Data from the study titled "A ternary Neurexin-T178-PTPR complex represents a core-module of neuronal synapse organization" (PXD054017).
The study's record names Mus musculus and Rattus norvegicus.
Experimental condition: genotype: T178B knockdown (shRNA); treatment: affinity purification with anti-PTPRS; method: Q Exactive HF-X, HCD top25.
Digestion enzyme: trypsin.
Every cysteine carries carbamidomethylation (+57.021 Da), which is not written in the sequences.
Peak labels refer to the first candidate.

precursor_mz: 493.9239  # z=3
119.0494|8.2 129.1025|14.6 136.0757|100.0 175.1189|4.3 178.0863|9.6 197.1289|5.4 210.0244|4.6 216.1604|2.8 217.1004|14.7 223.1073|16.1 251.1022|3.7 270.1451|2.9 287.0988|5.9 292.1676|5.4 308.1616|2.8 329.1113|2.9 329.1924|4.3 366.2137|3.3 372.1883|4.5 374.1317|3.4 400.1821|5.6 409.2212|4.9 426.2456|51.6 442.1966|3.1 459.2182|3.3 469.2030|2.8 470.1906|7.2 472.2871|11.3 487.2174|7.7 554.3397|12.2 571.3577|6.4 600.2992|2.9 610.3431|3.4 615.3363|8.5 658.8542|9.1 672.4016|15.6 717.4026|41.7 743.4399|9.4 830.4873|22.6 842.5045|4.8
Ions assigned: 175.1189 = y1 +R, 329.1924 = y3 +PG, 426.2456 = y4 +P, 554.3397 = y5 +K, 717.4026 = y6 +Y, 830.4873 = y7 +I, 472.2871 = y8 2+ +L, 615.3363 = y11 2+ +GDN, 658.8542 = y12 2+ +S, 251.1022 = b2 +YS, 409.2212 = y4-NH3, 223.1073 = a2, 287.0988 = internal-GDN, 292.1676 = internal-YK, 374.1317 = internal-SGDN, 400.1821 = internal-GDNL, 136.0757 = imm Y
Best candidate: YSGDNLIYKPPGR [0.99]
Modified residues: none; Elemental formula: C67H102N18O20; Monoisotopic mass: 1478.7518 Da; Bond coverage: 9 of 12; From protein: Endoplasmic reticulum resident protein 44 (Erp44, A6KJF6); Residues: 204-216; Organism: Rattus norvegicus; Observed mass: 1478.750 Da; Order not shown by the fragments: G3-N5, P11-G12